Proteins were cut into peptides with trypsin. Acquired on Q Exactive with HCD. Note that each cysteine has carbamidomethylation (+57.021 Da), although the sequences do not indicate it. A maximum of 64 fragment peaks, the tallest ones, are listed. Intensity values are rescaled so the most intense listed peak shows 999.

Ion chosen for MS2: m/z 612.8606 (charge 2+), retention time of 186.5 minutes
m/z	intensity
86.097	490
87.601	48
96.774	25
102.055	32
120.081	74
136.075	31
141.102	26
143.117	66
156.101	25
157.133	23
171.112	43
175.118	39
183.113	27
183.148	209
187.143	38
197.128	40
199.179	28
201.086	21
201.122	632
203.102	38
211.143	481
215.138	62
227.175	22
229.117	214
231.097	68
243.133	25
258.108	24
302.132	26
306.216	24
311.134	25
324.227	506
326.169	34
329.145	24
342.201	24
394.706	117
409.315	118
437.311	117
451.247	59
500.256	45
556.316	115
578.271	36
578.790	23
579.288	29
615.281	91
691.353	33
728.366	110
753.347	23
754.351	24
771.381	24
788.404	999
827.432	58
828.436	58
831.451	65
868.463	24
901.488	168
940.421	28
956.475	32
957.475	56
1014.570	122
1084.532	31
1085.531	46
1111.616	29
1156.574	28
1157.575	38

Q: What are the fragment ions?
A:
86.097: immonium L/I
175.118: y1
183.148: a2
199.179: internal LL-CO
211.143: b2
227.175: internal LL
306.216: b3-H2O
324.227: b3
394.706: y7^2+
409.315: a4
437.311: b4
451.247: y8^2+
556.316: y10^2+
578.271: y5
691.353: y6
771.381: y7-NH3
788.404: y7
901.488: y8
1014.570: y9
1111.616: y10

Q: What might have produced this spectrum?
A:
#1 LPLLPLNSAMR (prob. 0.99)

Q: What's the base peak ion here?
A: m/z 788.404: y7, the last 7 residues (PLNSAMR), charge 1+.

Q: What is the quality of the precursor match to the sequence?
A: Taking 612.8603 as the calculated m/z, the error equals +0.5 ppm.

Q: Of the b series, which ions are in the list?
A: b2, b3 and b4.